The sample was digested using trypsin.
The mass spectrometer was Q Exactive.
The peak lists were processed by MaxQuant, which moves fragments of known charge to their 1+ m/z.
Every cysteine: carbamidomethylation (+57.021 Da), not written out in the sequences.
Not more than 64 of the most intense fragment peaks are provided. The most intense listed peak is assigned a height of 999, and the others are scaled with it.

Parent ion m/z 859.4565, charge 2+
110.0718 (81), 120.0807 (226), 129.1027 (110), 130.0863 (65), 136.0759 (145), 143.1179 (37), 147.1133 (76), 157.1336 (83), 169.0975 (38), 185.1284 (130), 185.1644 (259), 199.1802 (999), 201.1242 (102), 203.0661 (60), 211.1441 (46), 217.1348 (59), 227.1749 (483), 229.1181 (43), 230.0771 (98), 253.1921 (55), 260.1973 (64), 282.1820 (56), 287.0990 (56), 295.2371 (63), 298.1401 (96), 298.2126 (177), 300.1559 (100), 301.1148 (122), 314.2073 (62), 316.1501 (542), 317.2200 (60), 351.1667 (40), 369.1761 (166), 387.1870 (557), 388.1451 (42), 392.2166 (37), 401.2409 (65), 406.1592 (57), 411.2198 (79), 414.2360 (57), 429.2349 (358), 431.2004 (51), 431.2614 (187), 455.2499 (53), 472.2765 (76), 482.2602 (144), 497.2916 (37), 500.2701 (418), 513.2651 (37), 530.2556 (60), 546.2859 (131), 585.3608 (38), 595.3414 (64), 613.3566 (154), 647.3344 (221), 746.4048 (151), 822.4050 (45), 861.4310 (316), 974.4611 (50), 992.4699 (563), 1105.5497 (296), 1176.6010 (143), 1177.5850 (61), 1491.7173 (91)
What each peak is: a2 at 199.1802; y9 at 992.4699; int. SDLA at 387.1870; int. ISD at 316.1501; b2 at 227.1749; b4 at 429.2349; y8 at 861.4310; y10 at 1105.5497; y6 at 647.3344; y4 at 431.2614; int. LAI at 298.2126; b6 at 613.3566; y7 at 746.4048; y11 at 1176.6010; y5 at 546.2859; int. LA at 185.1284; y1-H2O at 129.1027; int. IS at 201.1242; int. DLA at 300.1559; int. DN at 230.0771; int. ISD-H2O at 298.1401; y14 at 1491.7173; int. LA-CO at 157.1336; b4-H2O at 411.2198; y1 at 147.1133; y1-NH3 at 130.0863; a4 at 401.2409; y2 at 260.1973; b6-H2O at 595.3414; b3 at 314.2073; y3 at 317.2200; int. SD at 203.0661; y4-NH3 at 414.2360; int. DNG at 287.0990; y9-H2O at 974.4611; int. DL at 229.1181; int. TDNG at 388.1451; a6 at 585.3608
Candidate: IISDLAIMDVTDNGLK
Est. probability: 99%
Modifications: none; Precursor mass error: +1.0 ppm; Intensity explained: 74%; Cleavages seen: 14 of 15; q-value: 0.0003; Measured neutral mass: 1716.898 Da; Order not shown by the fragments: none